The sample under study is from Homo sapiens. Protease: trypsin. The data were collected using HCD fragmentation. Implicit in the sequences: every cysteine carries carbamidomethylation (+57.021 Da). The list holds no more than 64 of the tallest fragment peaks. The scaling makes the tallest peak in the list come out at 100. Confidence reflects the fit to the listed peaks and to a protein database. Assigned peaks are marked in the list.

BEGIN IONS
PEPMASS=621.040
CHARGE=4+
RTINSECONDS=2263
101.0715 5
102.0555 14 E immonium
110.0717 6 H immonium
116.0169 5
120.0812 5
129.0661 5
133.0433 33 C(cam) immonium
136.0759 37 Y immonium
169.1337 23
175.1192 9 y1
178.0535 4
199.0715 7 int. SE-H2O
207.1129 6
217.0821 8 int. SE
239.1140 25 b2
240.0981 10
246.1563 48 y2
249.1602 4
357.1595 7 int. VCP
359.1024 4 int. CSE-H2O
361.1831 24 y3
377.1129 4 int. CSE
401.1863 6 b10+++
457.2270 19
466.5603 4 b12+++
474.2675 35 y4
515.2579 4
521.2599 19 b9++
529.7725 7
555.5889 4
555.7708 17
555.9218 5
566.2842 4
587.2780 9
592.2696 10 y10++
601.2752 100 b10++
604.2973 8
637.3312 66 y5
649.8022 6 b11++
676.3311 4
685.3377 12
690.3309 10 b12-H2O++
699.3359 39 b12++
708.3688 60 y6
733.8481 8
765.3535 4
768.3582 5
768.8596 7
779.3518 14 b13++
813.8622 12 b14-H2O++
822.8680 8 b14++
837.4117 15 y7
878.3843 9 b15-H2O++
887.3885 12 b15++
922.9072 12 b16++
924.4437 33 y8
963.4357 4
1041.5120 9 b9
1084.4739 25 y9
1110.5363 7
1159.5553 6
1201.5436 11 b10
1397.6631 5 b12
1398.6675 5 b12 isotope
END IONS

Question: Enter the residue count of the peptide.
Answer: It contains 21 residues.

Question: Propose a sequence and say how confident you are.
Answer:
#1 THTGERPYVCPVCSEAYIDAR - very high

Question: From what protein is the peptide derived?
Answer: Zinc finger and BTB domain-containing protein 11 (ZBTB11, O95625), residues 907 to 927.

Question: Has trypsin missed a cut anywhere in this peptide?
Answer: No.

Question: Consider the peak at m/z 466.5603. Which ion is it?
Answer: m/z 466.5603 is identified as b12+++, representing the first 12 residues (THTGERPYVCPV), charge 3+.